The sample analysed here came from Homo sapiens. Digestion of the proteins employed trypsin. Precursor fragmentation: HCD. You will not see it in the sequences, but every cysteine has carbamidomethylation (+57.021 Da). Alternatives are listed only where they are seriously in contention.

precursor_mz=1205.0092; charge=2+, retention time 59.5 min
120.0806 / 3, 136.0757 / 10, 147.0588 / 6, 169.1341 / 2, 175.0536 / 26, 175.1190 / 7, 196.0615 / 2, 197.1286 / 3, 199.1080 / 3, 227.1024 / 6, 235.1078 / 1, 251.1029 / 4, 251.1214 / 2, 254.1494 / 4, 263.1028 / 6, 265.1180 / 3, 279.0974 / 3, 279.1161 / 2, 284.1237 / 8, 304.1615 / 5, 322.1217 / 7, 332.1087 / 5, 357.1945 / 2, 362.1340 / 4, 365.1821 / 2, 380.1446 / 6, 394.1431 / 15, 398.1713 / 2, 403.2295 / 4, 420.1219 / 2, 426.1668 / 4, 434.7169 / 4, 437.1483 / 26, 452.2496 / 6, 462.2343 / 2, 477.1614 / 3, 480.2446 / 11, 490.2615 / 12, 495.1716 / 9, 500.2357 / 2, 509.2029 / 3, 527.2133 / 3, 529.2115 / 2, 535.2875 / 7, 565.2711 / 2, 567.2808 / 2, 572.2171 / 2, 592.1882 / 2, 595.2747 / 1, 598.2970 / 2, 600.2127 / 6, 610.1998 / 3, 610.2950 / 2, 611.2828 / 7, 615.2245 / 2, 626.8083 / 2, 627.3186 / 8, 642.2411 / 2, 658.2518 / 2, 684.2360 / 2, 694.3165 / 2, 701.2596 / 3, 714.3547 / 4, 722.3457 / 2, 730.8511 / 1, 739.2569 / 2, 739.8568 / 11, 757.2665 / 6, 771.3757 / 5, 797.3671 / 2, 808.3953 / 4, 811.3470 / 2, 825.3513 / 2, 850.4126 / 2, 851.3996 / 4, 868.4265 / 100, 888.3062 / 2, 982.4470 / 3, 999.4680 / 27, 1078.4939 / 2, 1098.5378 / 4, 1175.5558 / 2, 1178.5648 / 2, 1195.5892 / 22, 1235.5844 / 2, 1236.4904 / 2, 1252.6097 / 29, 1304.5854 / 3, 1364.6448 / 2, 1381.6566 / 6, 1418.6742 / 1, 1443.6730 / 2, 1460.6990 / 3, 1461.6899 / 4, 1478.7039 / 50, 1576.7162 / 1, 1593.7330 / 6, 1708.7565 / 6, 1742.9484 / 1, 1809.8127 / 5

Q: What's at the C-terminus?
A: Residue: arginine (R).

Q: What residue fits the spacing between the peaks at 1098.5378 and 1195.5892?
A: The spacing comes out at 97.0514. That corresponds to proline (P), residue mass 97.0528.

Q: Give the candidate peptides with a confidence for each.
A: (+43.01)-MFDYTDDPEGPVMPGSHSVER
Certainty: 99%

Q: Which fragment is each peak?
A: y1 175.1190, y2 304.1615, y3 403.2295, y4 490.2615, y5 627.3186, y6 714.3547, y7 771.3757, y8 868.4265, y9 999.4680, y10 1098.5378, y11 1195.5892, y11 2+ 598.2970, y12 1252.6097, y12 2+ 626.8083, y13 1381.6566, y14 1478.7039, y14 2+ 739.8568, y15 1593.7330, y15 2+ 797.3671, y16 1708.7565, y17 1809.8127, b1 175.0536, b2 322.1217, b3 437.1483, b4 600.2127, b5 701.2596, y5-NH3 610.2950, y8-H2O 850.4126, y8-NH3 851.3996, y9-NH3 982.4470, y11-NH3 1178.5648, y12-NH3 1235.5844, y14-H2O 1460.6990, y14-NH3 1461.6899, y14-H2O 2+ 730.8511, y15-NH3 1576.7162, a1 147.0588, a4 572.2171, PV-CO internal 169.1341, PV internal 197.1286, PE-CO internal 199.1080, PE internal 227.1024, FD-CO internal 235.1078, DY-CO internal 251.1029, GPV internal 254.1494, FD internal 263.1028, YT internal 265.1180, DY internal 279.0974, PEG internal 284.1237, TDD internal 332.1087, DYT-H2O internal 362.1340, DYT internal 380.1446, FDY internal 426.1668, PEGPV internal 480.2446, DYTD internal 495.1716, FDYT internal 527.2133, PGSHSV internal 565.2711, PEGPVM internal 611.2828, F immonium 120.0806, Y immonium 136.0757

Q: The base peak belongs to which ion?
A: m/z 868.4265 is assigned as y8, that is, the last 8 residues (PGSHSVER), charge 1+.